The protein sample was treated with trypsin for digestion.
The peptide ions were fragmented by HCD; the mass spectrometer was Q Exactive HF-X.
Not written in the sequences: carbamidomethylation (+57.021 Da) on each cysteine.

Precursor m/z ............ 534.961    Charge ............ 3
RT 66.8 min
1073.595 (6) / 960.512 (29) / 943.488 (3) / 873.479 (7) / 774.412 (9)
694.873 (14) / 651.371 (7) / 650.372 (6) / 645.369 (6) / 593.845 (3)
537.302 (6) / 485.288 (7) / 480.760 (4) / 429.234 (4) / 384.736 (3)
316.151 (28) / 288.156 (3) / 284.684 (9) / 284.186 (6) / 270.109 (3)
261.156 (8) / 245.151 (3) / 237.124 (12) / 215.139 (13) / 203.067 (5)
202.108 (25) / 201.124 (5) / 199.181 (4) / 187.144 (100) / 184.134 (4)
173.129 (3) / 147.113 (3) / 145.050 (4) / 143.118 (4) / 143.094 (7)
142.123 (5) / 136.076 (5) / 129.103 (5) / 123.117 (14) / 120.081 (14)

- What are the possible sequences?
  TISDLISVELRDNK - 99%

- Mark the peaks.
  y1-18 = 129.103, y1 = 147.113, int IS-28 = 173.129, a2 = 187.144, int IS = 201.124, int SD = 203.067, b2 = 215.139, y2 = 261.156, int ISD = 316.151, int ISDL = 429.234, y8(2+) = 480.760, y9(2+) = 537.302, y10(2+) = 593.845, y5 = 645.369, y12(2+) = 694.873, y6 = 774.412, y7 = 873.479, y8-17 = 943.488, y8 = 960.512, y9 = 1073.595

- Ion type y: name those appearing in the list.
  y1, y2, y5, y6, y7, y8, y9, y10 and y12.

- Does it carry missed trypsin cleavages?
  The peptide has 1, after R11.

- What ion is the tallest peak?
  m/z: 187.144 | Ion: a2 | Description: the first 2 residues (TI), charge 1+, minus CO

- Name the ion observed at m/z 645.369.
  m/z 645.369 is labelled y5, which refers to the last 5 residues (LRDNK), charge 1+.